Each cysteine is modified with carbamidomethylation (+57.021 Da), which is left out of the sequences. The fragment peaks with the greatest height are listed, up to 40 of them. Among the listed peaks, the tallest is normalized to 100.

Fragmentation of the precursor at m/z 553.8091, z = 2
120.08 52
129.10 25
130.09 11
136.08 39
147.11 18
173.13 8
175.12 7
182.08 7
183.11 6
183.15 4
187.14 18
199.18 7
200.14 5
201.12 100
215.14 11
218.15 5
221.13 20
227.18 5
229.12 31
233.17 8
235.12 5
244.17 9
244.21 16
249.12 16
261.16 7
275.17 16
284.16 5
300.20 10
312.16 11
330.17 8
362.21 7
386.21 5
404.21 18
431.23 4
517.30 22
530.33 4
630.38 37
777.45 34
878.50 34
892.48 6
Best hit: DLTFIIEGAK
Reliability: 0.99
Chemical formula: C51H83N11O16
Theoretical neutral mass: 1105.6019 Da
Error: +1.6 ppm
Cleavages seen: 8 of 9
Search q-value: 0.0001
Organism: Entamoeba histolytica
Identified fragments: imm F = 120.08, y1-H2O = 129.10, y1-NH3 = 130.09, y1 = 147.11, internal LT-CO = 187.14, internal II-CO = 199.18, y2-H2O = 200.14, a2 = 201.12, internal LT = 215.14, y2 = 218.15, internal TF-CO = 221.13, internal II = 227.18, b2 = 229.12, internal FI-CO = 233.17, internal TF = 249.12, internal FI = 261.16, y3 = 275.17, b3-H2O = 312.16, b3 = 330.17, internal LTF = 362.21, y4-H2O = 386.21, y4 = 404.21, y5 = 517.30, y6 = 630.38, y7 = 777.45, y8 = 878.50

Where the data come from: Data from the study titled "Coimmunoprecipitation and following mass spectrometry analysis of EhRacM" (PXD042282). Material from Entamoeba histolytica HM-1:IMSS was analysed. Experimental condition: strain: HM-1:IMSS; material: trophozoites; genotype: HA-EhRacM overexpression; treatment: DSP crosslinking; medium: BIS medium; extract: anti-HA co-immunoprecipitation eluate. Cleaved with trypsin. Acquisition was done on Orbitrap Fusion Lumos.